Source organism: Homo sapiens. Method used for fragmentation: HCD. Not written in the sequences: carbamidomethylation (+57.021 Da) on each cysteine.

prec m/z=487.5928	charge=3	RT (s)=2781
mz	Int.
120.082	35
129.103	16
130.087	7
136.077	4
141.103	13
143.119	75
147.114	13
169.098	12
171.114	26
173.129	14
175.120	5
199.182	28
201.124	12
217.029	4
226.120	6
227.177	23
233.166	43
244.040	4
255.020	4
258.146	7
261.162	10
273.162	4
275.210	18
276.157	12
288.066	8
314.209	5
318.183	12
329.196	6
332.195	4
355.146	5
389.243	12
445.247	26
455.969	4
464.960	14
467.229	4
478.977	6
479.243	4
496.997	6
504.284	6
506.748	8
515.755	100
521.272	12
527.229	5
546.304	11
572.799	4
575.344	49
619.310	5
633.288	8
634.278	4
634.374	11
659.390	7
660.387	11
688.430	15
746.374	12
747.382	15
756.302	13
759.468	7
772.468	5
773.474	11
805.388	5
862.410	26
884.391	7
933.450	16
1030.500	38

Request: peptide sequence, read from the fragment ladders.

Precursor record: m/z 487.5928 | charge 3+ | neutral mass 1459.757 Da.

The y series goes from the C-terminus, and its starting value is water plus a proton (19.018):
y1 147.114: +128.096 = K
y2 275.210: +128.096 = K
y4 504.284: +229.074 = possibly D + N
y5 619.310: +115.026 = D
y6 805.388: +186.078 = W
y7 862.410: +57.022 = G
y8 933.450: +71.040 = A
y9 1030.500: +97.050 = P
Subtract the last y ion from the whole peptide (MH+): 430.26 = residues left unassigned

Reading the b ions from the N-terminus, with a proton (1.007) as the start:
b2 171.114: +170.107 = possibly A + V, or G + L/I
b3 318.183: +147.069 = F

Between the cleavages of b 318.183 and y 1030.500, by the precursor mass: 113.09 = L/I

Partial sequence: {170.107}FLPAGWD{229.074}KK. Each L may be isoleucine.

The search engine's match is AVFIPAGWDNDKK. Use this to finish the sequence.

- AV: calculated 170.106, observed 170.107
- ND: calculated 229.070, observed 229.074
Calculated mass 1459.746 Da; observed 1459.757 Da.

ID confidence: confident
Identified fragments: 147.114 (y1+ +K), 275.210 (y2+ +K), 504.284 (y4+ +ND), 619.310 (y5+ +D), 805.388 (y6+ +W), 862.410 (y7+ +G), 933.450 (y8+ +A), 467.229 (y8++), 1030.500 (y9+ +P), 515.755 (y9++), 171.114 (b2+ +AV), 318.183 (b3+ +F), 129.103 (y1-H2O+), 130.087 (y1-NH3+), 506.748 (y9-H2O++), 143.119 (a2+), 141.103 (internal PA-CO), 169.098 (internal PA), 226.120 (internal PAG), 233.166 (internal FI-CO), 261.162 (internal FI), 527.229 (internal PAGWD), 120.082 (Imm-F)